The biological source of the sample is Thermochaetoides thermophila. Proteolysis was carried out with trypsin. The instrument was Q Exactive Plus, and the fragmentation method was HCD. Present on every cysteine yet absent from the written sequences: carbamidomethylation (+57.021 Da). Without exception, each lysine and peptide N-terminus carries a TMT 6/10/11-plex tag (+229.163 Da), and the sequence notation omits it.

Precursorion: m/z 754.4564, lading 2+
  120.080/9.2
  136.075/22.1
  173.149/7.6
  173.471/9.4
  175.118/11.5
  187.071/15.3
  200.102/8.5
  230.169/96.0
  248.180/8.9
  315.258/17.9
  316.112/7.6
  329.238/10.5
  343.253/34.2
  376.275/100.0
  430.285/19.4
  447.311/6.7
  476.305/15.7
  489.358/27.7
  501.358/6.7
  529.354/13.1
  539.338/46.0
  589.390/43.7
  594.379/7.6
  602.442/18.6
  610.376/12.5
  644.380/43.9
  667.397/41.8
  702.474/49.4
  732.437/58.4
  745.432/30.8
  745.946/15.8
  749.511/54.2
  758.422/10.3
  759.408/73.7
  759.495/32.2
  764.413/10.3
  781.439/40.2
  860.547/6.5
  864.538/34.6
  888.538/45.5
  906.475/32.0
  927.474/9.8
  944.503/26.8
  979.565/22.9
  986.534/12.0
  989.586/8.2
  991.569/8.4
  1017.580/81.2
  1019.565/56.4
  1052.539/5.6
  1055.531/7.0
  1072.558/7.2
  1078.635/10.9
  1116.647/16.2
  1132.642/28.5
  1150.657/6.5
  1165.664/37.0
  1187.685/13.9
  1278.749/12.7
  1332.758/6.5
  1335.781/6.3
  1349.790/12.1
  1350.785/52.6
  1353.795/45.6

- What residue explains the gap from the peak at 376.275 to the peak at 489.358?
  It works out to 113.083, which fits leucine or isoleucine (L/I) (residue mass 113.084).

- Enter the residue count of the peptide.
  Number of residues: 9.

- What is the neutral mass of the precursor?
  1506.898 Da = 2 × (m/z − 1.00728).

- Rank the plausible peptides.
  LSVN[Deamidated]DFLIK
Est. probability: 99%

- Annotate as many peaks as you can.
  376.275 = y1, 489.358 = y2, 602.442 = y3, 749.511 = y4, 864.538 = y5, 979.565 = y6, 1078.635 = y7, 1165.664 = y8, 343.253 = b1, 430.285 = b2, 529.354 = b3, 644.380 = b4, 759.408 = b5, 906.475 = b6, 1019.565 = b7, 1132.642 = b8, 315.258 = a1, 501.358 = a3, 991.569 = a7, 745.946 = p-NH3^2, 120.080 = Imm-F, 230.169 = intact tag

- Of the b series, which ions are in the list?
  b1, b2, b3, b4, b5, b6, b7 and b8.